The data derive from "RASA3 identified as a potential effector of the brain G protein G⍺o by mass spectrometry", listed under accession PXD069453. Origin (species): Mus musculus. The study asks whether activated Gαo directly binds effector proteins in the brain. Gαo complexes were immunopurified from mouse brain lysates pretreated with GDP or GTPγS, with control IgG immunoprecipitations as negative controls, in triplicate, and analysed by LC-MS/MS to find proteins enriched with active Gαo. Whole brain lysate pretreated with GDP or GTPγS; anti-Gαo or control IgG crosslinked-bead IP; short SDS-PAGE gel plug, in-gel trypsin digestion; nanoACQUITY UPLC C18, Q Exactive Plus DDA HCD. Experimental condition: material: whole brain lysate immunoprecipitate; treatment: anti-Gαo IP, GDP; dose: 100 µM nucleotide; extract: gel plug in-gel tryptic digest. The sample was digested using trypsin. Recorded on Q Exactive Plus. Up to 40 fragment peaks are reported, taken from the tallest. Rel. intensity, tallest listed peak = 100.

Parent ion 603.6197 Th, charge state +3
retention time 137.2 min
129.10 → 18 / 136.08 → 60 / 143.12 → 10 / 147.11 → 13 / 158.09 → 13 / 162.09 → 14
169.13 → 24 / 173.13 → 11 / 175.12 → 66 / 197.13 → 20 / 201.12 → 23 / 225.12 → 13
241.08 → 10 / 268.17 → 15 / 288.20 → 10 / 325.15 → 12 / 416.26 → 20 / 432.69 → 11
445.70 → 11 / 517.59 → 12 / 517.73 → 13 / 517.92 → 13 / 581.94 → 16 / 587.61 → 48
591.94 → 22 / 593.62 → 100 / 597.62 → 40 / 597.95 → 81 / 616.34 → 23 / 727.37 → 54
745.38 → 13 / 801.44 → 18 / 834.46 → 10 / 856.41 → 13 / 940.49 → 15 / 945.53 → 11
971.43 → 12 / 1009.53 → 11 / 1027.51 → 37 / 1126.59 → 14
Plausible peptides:
- S[Phospho]ELEQLRQEAEQLR, medium
Ion assignments: {"597.95": "precursor-NH3(3+)", "175.12": "y1", "727.37": "y6-H2O", "597.62": "precursor-H2O(3+)", "616.34": "y5", "416.26": "y3", "856.41": "y7-NH3", "158.09": "y1-NH3", "745.38": "y6", "288.20": "y2"}